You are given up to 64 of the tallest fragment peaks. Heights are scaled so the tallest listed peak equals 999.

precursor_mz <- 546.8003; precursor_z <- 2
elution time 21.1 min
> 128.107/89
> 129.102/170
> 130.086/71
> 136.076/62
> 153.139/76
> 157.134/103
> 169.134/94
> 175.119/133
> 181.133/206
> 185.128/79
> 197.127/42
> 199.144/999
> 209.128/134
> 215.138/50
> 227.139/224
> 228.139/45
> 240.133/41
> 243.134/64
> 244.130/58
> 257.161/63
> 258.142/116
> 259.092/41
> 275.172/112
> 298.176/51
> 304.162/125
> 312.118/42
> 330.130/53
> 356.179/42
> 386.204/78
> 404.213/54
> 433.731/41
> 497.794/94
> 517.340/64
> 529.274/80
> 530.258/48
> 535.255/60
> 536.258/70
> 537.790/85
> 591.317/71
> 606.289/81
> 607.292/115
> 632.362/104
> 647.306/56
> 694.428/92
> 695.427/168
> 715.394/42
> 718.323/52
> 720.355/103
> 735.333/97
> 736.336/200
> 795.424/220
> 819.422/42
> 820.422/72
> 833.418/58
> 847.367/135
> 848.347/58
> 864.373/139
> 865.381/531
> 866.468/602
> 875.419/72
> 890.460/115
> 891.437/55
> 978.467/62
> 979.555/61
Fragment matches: y1-H2O at 129.102, y1-NH3 at 130.086, imm Y at 136.076, a2 at 199.144, b2-H2O at 209.128, b2 at 227.139, y2-H2O at 258.142, b3 at 298.176, y7^2 at 433.731, y4 at 517.340, p-H2O^2 at 537.790, y5 at 632.362, y6 at 795.424, y7 at 866.468, y8 at 979.555
Assignment: [Acetyl]-ALAYDKLEK (prob. 0.70)

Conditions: Digestion was done with trypsin. Fragmentation by HCD; spectra measured on Orbitrap Fusion Lumos.